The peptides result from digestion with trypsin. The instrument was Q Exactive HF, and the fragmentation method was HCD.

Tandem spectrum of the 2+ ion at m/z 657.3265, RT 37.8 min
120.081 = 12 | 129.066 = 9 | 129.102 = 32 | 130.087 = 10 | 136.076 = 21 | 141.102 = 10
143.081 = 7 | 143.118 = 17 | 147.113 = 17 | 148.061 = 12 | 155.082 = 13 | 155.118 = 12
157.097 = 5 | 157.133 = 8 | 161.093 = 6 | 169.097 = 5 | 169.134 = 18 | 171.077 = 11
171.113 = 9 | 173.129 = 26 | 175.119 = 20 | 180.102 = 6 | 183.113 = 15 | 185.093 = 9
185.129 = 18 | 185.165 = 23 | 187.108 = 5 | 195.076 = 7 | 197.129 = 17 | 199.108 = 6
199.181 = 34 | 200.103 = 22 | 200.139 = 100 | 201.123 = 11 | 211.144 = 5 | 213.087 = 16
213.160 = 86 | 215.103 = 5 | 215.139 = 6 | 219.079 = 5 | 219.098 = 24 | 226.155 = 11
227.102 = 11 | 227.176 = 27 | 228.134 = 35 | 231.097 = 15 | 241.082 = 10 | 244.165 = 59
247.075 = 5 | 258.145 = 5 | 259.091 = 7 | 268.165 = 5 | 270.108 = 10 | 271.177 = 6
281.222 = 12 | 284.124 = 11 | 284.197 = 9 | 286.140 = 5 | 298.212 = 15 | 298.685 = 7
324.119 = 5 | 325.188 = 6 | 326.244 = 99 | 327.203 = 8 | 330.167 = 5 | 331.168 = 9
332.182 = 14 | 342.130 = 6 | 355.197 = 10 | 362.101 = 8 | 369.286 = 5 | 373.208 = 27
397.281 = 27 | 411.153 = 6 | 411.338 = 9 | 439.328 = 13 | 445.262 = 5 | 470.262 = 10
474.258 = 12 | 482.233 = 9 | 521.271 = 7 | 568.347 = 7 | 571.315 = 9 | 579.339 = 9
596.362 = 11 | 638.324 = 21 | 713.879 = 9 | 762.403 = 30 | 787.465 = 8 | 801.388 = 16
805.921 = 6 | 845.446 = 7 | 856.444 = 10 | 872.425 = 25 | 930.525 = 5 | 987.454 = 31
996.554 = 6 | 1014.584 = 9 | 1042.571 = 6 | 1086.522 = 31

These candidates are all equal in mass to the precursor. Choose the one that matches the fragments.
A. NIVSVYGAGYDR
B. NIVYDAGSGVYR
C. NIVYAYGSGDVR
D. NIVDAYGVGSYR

D - NIVDAYGVGSYR. The matched b and y ions number 5 for A, 6 for B, 5 for C and 9 for D.

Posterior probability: 99%
Assignments: 136.08 is imm. Y; 175.12 is y1; 200.14 is a2; 228.13 is b2; 286.14 is int(VDA); 327.20 is b3; 482.23 is y4; 638.32 is y6; 801.39 is y7; 872.43 is y8; 987.45 is y9; 1086.52 is y10